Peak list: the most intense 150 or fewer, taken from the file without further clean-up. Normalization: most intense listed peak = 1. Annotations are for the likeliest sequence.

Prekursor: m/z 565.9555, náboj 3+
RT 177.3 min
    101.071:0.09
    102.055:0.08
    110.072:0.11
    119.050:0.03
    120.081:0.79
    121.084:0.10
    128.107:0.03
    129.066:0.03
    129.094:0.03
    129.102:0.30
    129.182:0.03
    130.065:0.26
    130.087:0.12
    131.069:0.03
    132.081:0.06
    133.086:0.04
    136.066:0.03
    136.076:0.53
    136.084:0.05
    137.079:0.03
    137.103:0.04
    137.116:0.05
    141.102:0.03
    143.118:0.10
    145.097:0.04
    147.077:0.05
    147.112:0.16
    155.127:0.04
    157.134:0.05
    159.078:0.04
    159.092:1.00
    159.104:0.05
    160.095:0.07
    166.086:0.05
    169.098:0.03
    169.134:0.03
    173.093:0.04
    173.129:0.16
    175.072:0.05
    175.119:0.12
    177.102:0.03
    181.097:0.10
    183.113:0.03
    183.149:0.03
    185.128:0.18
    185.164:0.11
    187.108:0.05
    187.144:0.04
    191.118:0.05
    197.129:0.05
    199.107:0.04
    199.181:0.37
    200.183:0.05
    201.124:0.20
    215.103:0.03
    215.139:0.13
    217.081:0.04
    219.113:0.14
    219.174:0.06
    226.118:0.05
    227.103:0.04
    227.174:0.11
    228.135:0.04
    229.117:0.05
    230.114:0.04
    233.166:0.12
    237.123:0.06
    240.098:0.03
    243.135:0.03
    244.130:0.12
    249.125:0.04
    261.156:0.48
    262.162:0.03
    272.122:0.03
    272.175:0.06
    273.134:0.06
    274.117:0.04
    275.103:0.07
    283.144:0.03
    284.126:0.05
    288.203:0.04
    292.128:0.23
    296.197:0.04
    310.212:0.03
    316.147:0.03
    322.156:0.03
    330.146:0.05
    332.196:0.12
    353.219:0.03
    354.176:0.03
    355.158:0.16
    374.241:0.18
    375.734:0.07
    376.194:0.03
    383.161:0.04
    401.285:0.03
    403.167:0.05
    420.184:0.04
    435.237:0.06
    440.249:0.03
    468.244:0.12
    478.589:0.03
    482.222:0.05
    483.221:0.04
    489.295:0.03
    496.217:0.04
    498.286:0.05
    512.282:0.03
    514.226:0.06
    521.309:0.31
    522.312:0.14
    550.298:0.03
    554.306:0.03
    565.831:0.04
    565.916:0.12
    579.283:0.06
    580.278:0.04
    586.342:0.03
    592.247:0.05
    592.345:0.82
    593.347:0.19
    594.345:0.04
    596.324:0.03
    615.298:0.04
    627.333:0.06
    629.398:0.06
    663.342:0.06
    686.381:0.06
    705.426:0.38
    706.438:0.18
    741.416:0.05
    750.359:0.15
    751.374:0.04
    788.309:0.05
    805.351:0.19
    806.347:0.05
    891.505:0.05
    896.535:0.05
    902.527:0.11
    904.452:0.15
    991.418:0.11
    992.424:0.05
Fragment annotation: 101.071: immonium Q, 120.081: immonium F, 121.084: immonium F iso1, 129.102: y1-H2O, 130.087: y1-NH3, 136.076: immonium Y, 137.079: immonium Y iso1, 147.112: y1, 157.134: internal LA-CO, 159.092: immonium W, 160.095: immonium W iso1, 185.128: internal LA, 191.118: internal AF-CO, 219.113: internal AF, 228.135: internal LN, 244.130: y2-NH3, 261.156: y2, 262.162: y2 iso1, 272.122: internal DGV, 274.117: b2-H2O, 275.103: b2-NH3, 292.128: b2, 332.196: internal LAF, 353.219: y6++, 374.241: y3, 403.167: b3-NH3, 420.184: b3, 521.309: y4, 522.312: y4 iso1, 592.247: b5, 592.345: y5, 593.347: y5 iso1, 594.345: y5 iso2, 705.426: y6, 788.309: b7-NH3, 805.351: b7, 891.505: y7, 991.418: b8, 992.424: b8 iso1
Candidate: YQQDGVNWLAFLNK (confidence 99%)
Elemental formula: C79H114N20O22
Error: +1.8 ppm
Precursor neutral mass: 1694.845 Da

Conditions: This sample is of Homo sapiens origin. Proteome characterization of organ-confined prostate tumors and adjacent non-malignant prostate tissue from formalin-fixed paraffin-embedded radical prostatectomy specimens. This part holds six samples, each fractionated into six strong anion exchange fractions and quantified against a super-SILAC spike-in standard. enzyme=trypsin. Fragmentation mode: HCD.